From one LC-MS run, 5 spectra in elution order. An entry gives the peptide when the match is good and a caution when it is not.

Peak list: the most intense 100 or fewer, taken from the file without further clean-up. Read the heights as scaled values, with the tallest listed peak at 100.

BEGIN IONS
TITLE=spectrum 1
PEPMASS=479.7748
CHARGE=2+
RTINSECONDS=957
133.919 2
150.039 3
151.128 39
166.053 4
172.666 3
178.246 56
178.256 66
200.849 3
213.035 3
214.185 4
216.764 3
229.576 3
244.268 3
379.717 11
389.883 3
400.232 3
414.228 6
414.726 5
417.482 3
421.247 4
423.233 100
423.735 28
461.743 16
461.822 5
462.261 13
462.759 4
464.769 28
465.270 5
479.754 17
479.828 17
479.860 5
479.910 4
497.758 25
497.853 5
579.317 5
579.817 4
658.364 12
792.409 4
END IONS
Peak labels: none
Plausible peptides: unknown
Precursor neutral mass: 957.535 Da

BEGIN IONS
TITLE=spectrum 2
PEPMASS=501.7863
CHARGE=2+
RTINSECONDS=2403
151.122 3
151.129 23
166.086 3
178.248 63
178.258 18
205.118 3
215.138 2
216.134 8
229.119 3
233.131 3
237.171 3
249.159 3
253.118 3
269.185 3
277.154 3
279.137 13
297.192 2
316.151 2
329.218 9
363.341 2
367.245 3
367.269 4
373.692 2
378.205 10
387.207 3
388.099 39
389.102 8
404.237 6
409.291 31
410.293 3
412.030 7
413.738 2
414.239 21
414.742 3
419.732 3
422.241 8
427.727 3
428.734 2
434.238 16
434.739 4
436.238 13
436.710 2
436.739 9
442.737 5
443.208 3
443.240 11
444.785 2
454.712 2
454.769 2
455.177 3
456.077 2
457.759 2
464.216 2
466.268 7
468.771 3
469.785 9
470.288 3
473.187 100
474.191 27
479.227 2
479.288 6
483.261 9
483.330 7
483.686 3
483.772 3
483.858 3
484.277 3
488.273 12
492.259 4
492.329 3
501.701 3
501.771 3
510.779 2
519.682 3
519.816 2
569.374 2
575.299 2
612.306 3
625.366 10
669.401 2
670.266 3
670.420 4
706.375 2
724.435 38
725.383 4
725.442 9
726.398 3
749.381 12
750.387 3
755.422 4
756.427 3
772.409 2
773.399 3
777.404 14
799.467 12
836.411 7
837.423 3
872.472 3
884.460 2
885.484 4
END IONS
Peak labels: y2+ = 279.137; y3+ = 378.205; y6+ = 706.375; y8++ = 466.268; b3+ = 297.192; b6+ = 625.366; b7+ = 724.435; b8++ = 436.238; y2-CH4SO+ = 215.138; y8-NH3++ = 457.759; b8-NH3++ = 427.727; p-CH4SO++ = 469.785; b8++ isotope = 436.739; p-CH4SO++ isotope = 470.288; b7+ isotope = 725.442
Plausible peptides:
- APKSQIVM[Oxidation]L	highly likely
Precursor error: +0.1 ppm
Bond coverage: 5 of 8
Precursor neutral mass: 1001.558 Da
Residues the ladder does not order: P2-K3, S4-I6

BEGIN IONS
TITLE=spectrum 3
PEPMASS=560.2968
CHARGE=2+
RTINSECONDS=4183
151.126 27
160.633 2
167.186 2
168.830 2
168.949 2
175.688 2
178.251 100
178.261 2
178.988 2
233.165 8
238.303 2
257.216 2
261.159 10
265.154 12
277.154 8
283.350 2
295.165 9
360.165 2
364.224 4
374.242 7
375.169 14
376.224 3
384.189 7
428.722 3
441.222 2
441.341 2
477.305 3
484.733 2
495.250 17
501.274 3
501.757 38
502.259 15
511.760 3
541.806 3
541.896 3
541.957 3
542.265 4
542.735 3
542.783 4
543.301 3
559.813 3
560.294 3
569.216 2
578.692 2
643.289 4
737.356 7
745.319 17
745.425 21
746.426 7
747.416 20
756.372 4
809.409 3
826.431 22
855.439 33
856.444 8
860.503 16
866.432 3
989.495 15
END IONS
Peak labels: y2+ = 265.154; y3+ = 364.224; y4+ = 477.305; y7+ = 745.425; b3+ = 375.169; b6+ = 643.289; b7+ = 756.372; b8+ = 855.439; p++ = 560.294; y7+ isotope = 746.426; b8+ isotope = 856.444
Plausible peptides:
- QVM[Oxidation]PGNIVFV	highly likely
Precursor error: -0.3 ppm
Bond coverage: 4 of 9
Precursor neutral mass: 1118.579 Da
Residues the ladder does not order: Q1-M3, P4-N6, F9-V10

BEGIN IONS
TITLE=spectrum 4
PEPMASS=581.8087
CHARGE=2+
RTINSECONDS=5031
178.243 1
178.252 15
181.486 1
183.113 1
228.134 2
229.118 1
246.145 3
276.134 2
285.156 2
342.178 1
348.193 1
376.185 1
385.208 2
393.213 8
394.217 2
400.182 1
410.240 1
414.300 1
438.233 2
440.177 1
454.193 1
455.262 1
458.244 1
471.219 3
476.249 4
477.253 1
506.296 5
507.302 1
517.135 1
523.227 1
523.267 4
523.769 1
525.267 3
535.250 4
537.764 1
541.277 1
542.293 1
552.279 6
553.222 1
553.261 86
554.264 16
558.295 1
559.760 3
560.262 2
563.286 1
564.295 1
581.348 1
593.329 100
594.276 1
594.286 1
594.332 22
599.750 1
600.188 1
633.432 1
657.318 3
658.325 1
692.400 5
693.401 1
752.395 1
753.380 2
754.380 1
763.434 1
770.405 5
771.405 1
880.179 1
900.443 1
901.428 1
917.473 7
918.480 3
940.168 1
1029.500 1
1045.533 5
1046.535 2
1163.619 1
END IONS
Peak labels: y2+ = 246.145; y3+ = 393.213; y4+ = 506.296; y5+ = 593.329; y6+ = 692.400; y7+ = 763.434; b4+ = 400.182; b5+ = 471.219; b7+ = 657.318; b8+ = 770.405; b9+ = 917.473; b10+ = 1045.533; y2-H2O+ = 228.134; y2-NH3+ = 229.118; y3-NH3+ = 376.185; b5-NH3+ = 454.193; b6-H2O+ = 552.279; b6-NH3+ = 553.261; b8-H2O+ = 752.395; b8-NH3+ = 753.380; b9-NH3+ = 900.443; int FQ = 276.134; int NAV = 285.156; int SLF = 348.193; int SLFQ = 476.249; y3+ isotope = 394.217; int SLFQ isotope = 477.253; y4+ isotope = 507.302; b6-NH3+ isotope = 554.264; y5+ isotope = 594.332; b7+ isotope = 658.325; y6+ isotope = 693.401; b8-NH3+ isotope = 754.380; b8+ isotope = 771.405; b9+ isotope = 918.480; b10+ isotope = 1046.535
Plausible peptides:
- GLDNAVSLFQV	almost certain
Precursor error: -0.1 ppm
Bond coverage: 7 of 10
Precursor neutral mass: 1161.603 Da
Residues the ladder does not order: G1-N4

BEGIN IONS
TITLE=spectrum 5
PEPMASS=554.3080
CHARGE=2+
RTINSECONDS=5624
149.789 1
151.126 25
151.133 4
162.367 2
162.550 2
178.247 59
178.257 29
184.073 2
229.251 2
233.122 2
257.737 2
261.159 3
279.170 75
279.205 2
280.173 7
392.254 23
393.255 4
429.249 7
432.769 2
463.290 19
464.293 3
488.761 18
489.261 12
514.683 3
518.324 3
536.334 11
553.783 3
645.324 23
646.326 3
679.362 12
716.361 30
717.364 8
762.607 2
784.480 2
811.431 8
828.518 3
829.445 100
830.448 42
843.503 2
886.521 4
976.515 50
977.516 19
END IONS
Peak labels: none
Plausible peptides: none found
Precursor neutral mass: 1106.601 Da

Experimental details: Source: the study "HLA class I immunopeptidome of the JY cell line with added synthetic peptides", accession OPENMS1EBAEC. The sample derives from Homo sapiens. Experimental condition: strain: JY cell line. Protease: none. MS/MS fragmentation: CID.